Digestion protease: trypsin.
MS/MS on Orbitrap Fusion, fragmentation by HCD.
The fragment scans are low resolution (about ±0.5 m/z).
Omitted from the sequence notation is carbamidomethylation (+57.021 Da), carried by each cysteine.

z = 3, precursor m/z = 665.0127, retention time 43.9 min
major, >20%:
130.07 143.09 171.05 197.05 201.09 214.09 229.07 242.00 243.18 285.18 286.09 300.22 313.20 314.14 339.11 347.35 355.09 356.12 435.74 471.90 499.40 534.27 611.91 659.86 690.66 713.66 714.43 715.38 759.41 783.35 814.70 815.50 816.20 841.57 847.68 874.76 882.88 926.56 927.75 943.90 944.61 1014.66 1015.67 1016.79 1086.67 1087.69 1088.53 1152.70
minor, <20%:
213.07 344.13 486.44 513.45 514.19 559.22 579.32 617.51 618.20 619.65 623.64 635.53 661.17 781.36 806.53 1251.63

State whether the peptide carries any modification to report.
No modification to report.

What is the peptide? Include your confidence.
DLAEGQKVTYEVEIDRK
How sure: 99%

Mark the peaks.
201.09 a2, 1152.70 y9, 285.18 y2-H2O, 783.35 y13++, 882.88 y15++, 847.68 y14++, 229.07 b2, 690.66 y11++, 759.41 y6, 130.07 y1-NH3, 841.57 b8, 471.90 b9++, 300.22 b3, 1251.63 y10, 514.19 y4-NH3, 617.51 y10-H2O++ or b11++

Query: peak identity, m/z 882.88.
mz=882.88; ion=y15++; description=the last 15 residues (AEGQKVTYEVEIDRK), charge 2+

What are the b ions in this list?
b2, b3, b8 and b9.